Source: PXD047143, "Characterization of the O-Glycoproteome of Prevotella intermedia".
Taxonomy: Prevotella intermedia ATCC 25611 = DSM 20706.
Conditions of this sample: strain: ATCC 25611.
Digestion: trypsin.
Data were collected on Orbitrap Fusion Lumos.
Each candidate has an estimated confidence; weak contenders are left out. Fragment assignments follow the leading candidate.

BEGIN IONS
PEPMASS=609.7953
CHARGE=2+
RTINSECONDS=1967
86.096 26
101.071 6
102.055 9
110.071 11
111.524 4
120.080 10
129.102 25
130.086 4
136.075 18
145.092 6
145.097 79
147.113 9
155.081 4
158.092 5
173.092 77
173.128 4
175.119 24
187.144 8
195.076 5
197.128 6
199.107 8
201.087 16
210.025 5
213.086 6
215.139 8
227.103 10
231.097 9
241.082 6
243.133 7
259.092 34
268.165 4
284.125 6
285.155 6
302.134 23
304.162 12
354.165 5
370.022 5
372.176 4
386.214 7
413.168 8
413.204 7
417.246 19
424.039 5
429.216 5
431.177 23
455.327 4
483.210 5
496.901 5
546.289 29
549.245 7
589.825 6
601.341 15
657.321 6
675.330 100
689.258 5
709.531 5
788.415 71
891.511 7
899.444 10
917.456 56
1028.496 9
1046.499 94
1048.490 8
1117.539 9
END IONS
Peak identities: 175.119 (y1 +R) | 304.162 (y2 +E) | 417.246 (y3 +L) | 546.289 (y4 +E) | 675.330 (y5 +E) | 788.415 (y6 +I) | 917.456 (y7 +E) | 1046.499 (y8 +E) | 1117.539 (y9 +A) | 173.092 (b2 +TA) | 302.134 (b3 +E) | 431.177 (b4 +E) | 158.092 (y1-NH3) | 657.321 (y5-H2O) | 899.444 (y7-H2O) | 1028.496 (y8-H2O) | 155.081 (b2-H2O) | 284.125 (b3-H2O) | 413.168 (b4-H2O) | 145.097 (a2) | 201.087 (int. AE) | 215.139 (int. EI-CO) | 231.097 (int. EE-CO) | 241.082 (int. EE-H2O) | 243.133 (int. EI) | 259.092 (int. EE) | 354.165 (int. EEI-H2O) | 372.176 (int. EEI) | 86.096 (Imm-L/I) | 102.055 (Imm-E)
First choice: TAEEIEELER (confidence 0.99)
Elemental formula: C50H83N13O22; Calculated monoisotopic mass: 1217.5776 Da; Precursor mass error: -1.2 ppm; Cleavages seen: 9 of 9; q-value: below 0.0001; Neutral mass: 1217.576 Da; Order not shown by the fragments: none